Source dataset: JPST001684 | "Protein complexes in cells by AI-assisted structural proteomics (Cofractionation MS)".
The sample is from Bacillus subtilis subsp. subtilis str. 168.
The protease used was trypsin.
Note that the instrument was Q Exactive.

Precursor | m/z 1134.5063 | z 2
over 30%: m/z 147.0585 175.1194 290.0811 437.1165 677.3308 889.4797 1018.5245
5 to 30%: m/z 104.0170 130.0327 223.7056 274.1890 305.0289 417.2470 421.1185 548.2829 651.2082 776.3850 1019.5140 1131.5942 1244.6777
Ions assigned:
| m/z | ion |
|---|---|
| 175.12 | y1 +R |
| 274.19 | y2 +V |
| 417.25 | y3 +E[+14.0157] |
| 548.28 | y4 +M |
| 677.33 | y5 +E |
| 776.39 | y6 +V |
| 889.48 | y7 +L |
| 1018.52 | y8 +E |
| 1131.59 | y9 +L |
| 1244.68 | y10 +L |
| 290.08 | b2 +C[+71.0371]D |
| 437.12 | b3 +M[+15.9949] |
| 651.21 | b5 +VD |
| 147.06 | a1 |
Best match: C[+71.0371]DM[+15.9949]VDDEELLELVEME[+14.0157]VR
Probability: 0.40
Neutral mass: 2266.998 Da